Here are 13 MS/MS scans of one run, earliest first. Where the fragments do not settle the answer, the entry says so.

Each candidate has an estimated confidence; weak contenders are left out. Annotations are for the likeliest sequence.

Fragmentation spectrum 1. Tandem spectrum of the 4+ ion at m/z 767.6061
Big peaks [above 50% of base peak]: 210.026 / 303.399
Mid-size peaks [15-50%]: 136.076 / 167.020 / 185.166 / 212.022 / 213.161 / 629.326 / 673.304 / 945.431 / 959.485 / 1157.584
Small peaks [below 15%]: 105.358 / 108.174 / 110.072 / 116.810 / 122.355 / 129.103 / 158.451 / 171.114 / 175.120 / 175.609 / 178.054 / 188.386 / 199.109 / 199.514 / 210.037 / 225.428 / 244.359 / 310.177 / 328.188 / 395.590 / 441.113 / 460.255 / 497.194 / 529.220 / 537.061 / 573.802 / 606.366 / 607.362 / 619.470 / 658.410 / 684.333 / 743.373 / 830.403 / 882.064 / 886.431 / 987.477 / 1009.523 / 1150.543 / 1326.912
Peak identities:
136.076	Y immonium
987.477	y9
199.109	b2
171.114	a2
886.431	y8
110.072	H immonium
1150.543	y10
175.120	y1
684.333	y6
Top hit: TPYSDGHAATHEEASKPHYTTTTSSFSR picked at isotope +1
Est. probability: 60%
Other candidates: something else (40%)

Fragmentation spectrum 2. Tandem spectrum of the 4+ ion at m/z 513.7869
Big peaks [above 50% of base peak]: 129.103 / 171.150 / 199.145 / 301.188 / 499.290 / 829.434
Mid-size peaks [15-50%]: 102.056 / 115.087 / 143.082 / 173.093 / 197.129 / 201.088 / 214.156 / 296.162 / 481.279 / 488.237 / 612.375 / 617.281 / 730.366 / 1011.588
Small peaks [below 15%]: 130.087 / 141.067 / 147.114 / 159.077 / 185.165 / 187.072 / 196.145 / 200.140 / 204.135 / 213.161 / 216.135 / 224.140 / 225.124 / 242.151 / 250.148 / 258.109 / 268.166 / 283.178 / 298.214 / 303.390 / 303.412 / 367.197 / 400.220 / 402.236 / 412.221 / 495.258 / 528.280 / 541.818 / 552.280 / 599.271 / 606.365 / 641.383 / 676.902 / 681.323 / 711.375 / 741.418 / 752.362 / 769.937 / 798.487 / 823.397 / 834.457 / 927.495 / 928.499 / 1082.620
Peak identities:
301.188	y3
129.103	y1-H2O
499.290	y5
214.156	a2
1011.588	y10
296.162	b3-NH3
612.375	y6
481.279	y5-H2O
102.056	E immonium
147.114	y1
769.937	y16++
681.323	b7-H2O
823.397	b9-H2O
250.148	y5++
258.109	AEG internal
752.362	b8-H2O
242.151	b2
676.902	y14++
224.140	b2-H2O
225.124	b2-NH3
204.135	y2
711.375	b15-H2O++
1082.620	y11
367.197	b4-NH3
402.236	y4
741.418	y15++
552.280	b6-H2O
541.818	y11++
641.383	y13++
495.258	b5-H2O
130.087	y1-NH3
283.178	y3-H2O
400.220	EAAK internal
834.457	y17++
Top hit: QLAAEGEAAKAPSSKLPTPGK picked at isotope +1
Est. probability: 99%

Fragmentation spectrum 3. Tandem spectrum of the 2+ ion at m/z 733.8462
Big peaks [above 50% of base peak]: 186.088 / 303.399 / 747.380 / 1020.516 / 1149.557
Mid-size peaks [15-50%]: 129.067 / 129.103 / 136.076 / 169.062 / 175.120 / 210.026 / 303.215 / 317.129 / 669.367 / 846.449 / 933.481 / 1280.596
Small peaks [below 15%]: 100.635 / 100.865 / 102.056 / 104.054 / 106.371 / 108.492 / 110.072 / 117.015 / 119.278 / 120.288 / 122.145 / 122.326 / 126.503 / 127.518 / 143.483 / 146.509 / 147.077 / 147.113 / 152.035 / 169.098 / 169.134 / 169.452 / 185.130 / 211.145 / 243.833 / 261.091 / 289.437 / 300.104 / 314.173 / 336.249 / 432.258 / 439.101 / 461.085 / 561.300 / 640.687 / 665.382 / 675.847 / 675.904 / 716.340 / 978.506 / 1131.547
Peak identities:
186.088	b2
1020.516	y8
747.380	y5
1149.557	y9
1280.596	y10
169.062	b2-NH3
175.120	y1
933.481	y7
303.215	y2
317.129	b3
846.449	y6
561.300	y4
104.054	M immonium
261.091	ME internal
432.258	y3
1131.547	y9-H2O
300.104	b3-NH3
102.056	E immonium
Top hit: GQMESSVWEEKR picked at isotope +1
Est. probability: 99%

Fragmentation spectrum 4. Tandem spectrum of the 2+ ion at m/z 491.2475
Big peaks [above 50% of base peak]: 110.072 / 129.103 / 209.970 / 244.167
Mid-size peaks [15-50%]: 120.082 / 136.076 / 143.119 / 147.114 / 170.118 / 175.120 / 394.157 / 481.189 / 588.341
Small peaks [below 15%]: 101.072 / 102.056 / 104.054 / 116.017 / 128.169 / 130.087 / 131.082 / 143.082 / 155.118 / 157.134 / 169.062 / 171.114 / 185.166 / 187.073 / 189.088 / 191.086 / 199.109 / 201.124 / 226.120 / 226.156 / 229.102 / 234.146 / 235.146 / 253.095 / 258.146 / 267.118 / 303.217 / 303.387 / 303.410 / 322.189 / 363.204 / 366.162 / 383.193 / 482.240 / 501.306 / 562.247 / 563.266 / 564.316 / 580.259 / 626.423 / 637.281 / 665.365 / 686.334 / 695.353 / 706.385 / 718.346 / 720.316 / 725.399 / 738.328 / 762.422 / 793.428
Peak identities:
110.072	H immonium
129.103	y1-H2O
244.167	y2
147.114	y1
394.157	b3
588.341	y6
481.189	b4
130.087	y1-NH3
226.156	y2-H2O
720.316	b7-H2O
637.281	b6
482.240	precursor-H2O++
366.162	a3
562.247	b5-H2O
229.102	a2
738.328	b7
258.146	VGT internal
580.259	b5
725.399	y7
116.017	a1
501.306	y5
363.204	y7++
Top hit: C[Pyro-carbamidomethyl]LHSVGTPK
Est. probability: 75%
Other candidates: something else (25%)

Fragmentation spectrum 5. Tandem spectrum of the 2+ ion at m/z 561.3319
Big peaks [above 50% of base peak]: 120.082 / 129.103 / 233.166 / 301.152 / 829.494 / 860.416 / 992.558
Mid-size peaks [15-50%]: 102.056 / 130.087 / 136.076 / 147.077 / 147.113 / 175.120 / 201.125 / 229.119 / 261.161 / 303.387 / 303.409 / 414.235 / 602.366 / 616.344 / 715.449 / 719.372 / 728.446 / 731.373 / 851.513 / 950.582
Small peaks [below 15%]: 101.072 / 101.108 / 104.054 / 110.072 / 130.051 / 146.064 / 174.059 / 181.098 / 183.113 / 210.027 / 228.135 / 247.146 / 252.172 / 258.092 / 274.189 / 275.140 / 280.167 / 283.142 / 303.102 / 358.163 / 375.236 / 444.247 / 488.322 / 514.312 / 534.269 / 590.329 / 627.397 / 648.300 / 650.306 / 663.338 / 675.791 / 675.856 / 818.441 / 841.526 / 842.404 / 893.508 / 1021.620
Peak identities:
992.558	y8
829.494	y7
175.120	y1
602.366	y5
136.076	Y immonium
715.449	y6
375.236	y3
101.108	a1
488.322	y4
275.140	b2-NH3
Top hit: KYNLNIVTR picked at isotope +1
Est. probability: 99%

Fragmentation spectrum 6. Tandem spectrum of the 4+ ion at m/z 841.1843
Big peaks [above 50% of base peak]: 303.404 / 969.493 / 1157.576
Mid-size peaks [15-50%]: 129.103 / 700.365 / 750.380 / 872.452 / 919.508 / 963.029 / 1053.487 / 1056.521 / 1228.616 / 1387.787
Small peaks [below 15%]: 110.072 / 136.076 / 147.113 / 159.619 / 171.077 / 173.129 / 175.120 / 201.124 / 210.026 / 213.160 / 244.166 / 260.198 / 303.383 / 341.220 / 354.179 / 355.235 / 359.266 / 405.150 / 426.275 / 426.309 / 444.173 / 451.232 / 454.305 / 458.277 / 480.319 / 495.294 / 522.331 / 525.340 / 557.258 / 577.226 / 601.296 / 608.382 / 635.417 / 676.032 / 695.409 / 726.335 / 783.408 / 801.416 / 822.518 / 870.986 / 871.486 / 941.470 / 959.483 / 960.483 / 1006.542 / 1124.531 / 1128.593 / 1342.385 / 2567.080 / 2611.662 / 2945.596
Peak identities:
919.508	y17++
700.365	b7
872.452	b9
129.103	y1-H2O
1387.787	y12
963.029	y18++
451.232	PPAGQ internal
260.198	y2
601.296	b6
960.483	b10 13C
359.266	y3
871.486	y16++ 13C
959.483	b10
635.417	y5
147.113	y1
801.416	b8
941.470	b10-H2O
870.986	y16++
354.179	PAGQ internal
136.076	Y immonium
783.408	b8-H2O
1006.542	y19++
Top hit: KADQSAVTASSGSGTSSPPAGQPPLKDSDYIVLK picked at isotope +2
Est. probability: 90%

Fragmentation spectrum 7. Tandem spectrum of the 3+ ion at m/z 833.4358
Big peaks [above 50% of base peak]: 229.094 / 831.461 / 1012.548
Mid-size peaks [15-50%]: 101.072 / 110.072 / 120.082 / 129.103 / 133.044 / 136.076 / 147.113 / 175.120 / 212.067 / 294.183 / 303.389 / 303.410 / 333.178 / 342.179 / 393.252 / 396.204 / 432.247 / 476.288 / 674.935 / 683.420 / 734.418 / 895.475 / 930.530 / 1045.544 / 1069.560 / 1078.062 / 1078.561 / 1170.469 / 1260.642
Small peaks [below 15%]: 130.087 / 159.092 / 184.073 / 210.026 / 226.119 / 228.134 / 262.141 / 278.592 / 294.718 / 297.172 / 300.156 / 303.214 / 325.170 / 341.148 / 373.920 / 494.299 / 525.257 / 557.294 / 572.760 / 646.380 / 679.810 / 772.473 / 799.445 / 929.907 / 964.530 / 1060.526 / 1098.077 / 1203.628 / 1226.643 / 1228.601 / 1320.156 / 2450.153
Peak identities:
229.094	b2
831.461	y8
342.179	b3
333.178	y3
129.103	y1-H2O
1260.642	y13
294.183	PPV internal
147.113	y1
212.067	b2-NH3
133.044	C(cam) immonium
393.252	PPVV internal
1078.561	y21++ 13C
432.247	y4
101.072	Q immonium
734.418	b7
930.530	y9
1078.062	y21++
1203.628	y12
262.141	y2
646.380	y6
130.087	y1-NH3
494.299	PPVVT internal
Top hit: NNLPPVVTLC[Carbamidomethyl]QGGTDVGQTLVADK picked at isotope +2
Est. probability: 99%

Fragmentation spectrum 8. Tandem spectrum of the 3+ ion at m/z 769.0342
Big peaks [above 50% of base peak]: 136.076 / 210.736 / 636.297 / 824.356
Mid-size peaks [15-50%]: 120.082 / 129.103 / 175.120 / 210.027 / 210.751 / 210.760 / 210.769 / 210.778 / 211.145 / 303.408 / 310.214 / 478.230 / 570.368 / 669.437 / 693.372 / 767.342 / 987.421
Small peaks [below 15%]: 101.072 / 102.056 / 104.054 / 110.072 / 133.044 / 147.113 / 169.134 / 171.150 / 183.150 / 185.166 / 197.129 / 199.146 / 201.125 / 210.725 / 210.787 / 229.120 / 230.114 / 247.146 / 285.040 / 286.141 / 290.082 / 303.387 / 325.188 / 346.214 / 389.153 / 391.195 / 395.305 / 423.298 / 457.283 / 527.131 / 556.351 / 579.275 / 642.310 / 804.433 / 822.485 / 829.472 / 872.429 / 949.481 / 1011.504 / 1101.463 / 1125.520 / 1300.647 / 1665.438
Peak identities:
636.297	y6
136.076	Y immonium
310.214	b3
120.082	F immonium
175.120	y1
211.145	b2
669.437	b6
570.368	b5
478.230	y4
579.275	y5
183.150	a2
457.283	PVIF internal
556.351	PVIFV internal
423.298	b4
102.056	E immonium
133.044	C(cam) immonium
104.054	M immonium
395.305	a4
391.195	y3
1300.647	b11
829.472	b7
389.153	VC[Carbamidomethyl]E internal
Top hit: LPVIFVC[Carbamidomethyl]ENNNYGM[Oxidation]GTSSER picked at isotope +2
Est. probability: 85%
Other candidates: something else (15%)

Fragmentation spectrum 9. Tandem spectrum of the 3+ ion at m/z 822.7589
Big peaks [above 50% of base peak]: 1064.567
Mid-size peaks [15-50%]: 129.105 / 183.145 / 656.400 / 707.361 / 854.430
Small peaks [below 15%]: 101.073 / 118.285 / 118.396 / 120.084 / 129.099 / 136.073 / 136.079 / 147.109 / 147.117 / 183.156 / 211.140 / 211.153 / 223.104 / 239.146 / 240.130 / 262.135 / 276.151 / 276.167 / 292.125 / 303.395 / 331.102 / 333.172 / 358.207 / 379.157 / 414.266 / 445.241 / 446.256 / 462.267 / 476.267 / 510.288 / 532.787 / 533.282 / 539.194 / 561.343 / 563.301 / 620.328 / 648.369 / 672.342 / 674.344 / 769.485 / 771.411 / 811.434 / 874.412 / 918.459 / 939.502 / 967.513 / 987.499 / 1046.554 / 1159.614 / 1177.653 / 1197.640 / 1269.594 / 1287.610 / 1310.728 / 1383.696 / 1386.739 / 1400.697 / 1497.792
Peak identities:
1064.567	y10
854.430	y8
707.361	y7
532.787	y10++
620.328	y6
967.513	y9
561.343	b5
1400.697	b12
1177.653	y11
1269.594	b11-H2O
1046.554	y10-H2O
1287.610	b11
120.084	F immonium
939.502	b8
539.194	SYQC[Carbamidomethyl] internal
648.369	b6
563.301	y5
811.434	b7
Top hit: FKSVVSYQC[Carbamidomethyl]STLPIFSGSTVEK picked at isotope +2
Est. probability: 99%

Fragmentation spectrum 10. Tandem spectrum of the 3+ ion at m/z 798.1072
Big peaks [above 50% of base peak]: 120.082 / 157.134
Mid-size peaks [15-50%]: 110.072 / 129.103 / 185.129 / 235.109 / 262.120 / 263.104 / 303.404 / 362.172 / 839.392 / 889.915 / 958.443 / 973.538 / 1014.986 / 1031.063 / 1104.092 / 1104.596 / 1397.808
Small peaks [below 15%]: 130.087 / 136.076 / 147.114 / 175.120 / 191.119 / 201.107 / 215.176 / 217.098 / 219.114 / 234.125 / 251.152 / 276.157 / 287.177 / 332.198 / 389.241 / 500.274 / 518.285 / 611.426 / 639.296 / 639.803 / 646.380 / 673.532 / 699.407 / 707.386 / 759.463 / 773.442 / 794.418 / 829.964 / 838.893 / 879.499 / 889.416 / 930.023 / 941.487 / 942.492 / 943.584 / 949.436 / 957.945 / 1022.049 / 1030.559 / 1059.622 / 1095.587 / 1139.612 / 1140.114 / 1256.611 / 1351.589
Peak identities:
120.082	F immonium
157.134	a2
185.129	b2
1031.063	y18++ 13C
1104.596	y19++ 13C
973.538	y17++
1397.808	y12
262.120	FN internal
1104.092	y19++
129.103	y1-H2O
1030.559	y18++
699.407	y12++
1140.114	y20++ 13C
879.499	y15++
389.241	y3
646.380	y5
147.114	y1
759.463	y6
829.964	y14++
500.274	y4-H2O
930.023	y16++
191.119	AF-CO internal
518.285	y4
234.125	FN-CO internal
332.198	b3
1022.049	y18-NH3++
1139.612	y20++
276.157	y2
1095.587	y19-NH3++
219.114	AF internal
130.087	y1-NH3
943.584	y8
Top hit: LAFNSTVNFPNKDAILKELEK picked at isotope +1
Est. probability: 99%

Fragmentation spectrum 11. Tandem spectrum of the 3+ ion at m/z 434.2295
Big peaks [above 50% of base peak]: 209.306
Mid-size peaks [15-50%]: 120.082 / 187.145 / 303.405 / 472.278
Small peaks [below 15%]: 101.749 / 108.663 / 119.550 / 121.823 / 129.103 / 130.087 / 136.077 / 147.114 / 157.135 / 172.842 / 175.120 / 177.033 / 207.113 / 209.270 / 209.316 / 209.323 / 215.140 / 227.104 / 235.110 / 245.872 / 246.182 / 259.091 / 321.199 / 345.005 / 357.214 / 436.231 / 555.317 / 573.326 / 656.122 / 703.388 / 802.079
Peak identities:
120.082	F immonium
472.278	y4
187.145	a2
246.182	y2
215.140	b2
573.326	y5
129.103	y1-H2O
130.087	y1-NH3
555.317	y5-H2O
357.214	y3-H2O
147.114	y1
Top hit: TLFSMFTPEVK picked at isotope +1
Est. probability: 99%

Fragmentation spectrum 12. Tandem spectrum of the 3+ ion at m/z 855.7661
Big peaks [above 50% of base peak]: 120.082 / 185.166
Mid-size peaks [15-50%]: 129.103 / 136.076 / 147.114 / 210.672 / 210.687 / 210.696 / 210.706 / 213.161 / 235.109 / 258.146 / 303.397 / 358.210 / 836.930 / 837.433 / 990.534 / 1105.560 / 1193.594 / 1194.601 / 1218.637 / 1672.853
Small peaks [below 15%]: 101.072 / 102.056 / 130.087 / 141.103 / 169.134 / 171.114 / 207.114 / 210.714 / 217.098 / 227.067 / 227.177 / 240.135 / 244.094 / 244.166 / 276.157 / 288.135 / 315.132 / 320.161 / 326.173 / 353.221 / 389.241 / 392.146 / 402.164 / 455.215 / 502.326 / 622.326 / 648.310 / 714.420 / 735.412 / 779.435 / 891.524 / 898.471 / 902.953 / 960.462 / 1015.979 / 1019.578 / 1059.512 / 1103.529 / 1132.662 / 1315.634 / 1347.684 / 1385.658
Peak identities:
120.082	F immonium
185.166	a2
213.161	b2
129.103	y1-H2O
837.433	y15++ 13C
358.210	y4
836.930	y15++
147.114	y1
1672.853	y15
258.146	EK internal
1105.560	y10
1218.637	y11
235.109	FS internal
990.534	y9
244.094	QD internal
315.132	AQD internal
130.087	y1-NH3
714.420	y7
102.056	E immonium
217.098	FS-H2O internal
1347.684	y12
455.215	PDLE internal
101.072	Q immonium
402.164	SAQD internal
240.135	EK-H2O internal
1059.512	y19++
207.114	FS-CO internal
326.173	PDL internal
392.146	DFE internal
Top hit: LVFSAQDMPDLELDFEKLDGPGK picked at isotope +1
Est. probability: 90%

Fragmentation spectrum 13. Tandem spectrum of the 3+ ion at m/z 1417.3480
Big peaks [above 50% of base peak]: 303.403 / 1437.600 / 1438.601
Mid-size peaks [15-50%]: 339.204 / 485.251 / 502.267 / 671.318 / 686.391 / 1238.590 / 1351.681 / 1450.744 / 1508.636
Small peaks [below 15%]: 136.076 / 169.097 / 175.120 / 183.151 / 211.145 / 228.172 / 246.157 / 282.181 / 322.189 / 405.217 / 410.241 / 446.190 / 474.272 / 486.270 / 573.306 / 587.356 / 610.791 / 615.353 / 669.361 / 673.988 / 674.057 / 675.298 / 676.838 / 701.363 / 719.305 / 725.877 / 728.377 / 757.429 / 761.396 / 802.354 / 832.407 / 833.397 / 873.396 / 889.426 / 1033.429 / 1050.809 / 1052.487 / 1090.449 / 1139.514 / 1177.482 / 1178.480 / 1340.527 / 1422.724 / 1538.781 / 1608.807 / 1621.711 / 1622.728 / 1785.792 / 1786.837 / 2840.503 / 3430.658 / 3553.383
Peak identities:
1438.601	y12 13C
1437.600	y12
339.204	PLQ internal
671.318	y5
1508.636	y13
502.267	PLQY internal
1238.590	b12
1351.681	b13
686.391	PLQYLA internal
1450.744	b14
485.251	y3
1090.449	y9
615.353	PLQYL internal
175.120	y1
1178.480	y10 13C
802.354	y6
1177.482	y10
136.076	Y immonium
1052.487	b10
183.151	PL-CO internal
1622.728	y14 13C
832.407	b8
701.363	b7
322.189	y2
719.305	y12++
573.306	b5
1033.429	y8
211.145	PL internal
873.396	y7
410.241	APLQ internal
610.791	b12-H2O++
889.426	b9
486.270	b4
1621.711	y14
405.217	LQY internal
169.097	AP internal
725.877	b14++
282.181	APL internal
1608.807	b16
1139.514	b11
Top hit: RLTDSGAMGYSVIVSATASDAAPLQYLAPYSGC[Carbamidomethyl]AMGEYFR picked at isotope +3
Est. probability: 98%

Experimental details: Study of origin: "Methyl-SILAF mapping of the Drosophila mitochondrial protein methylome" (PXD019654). Sample origin: Drosophila melanogaster. Digestion enzyme: trypsin. Acquired with HCD fragmentation.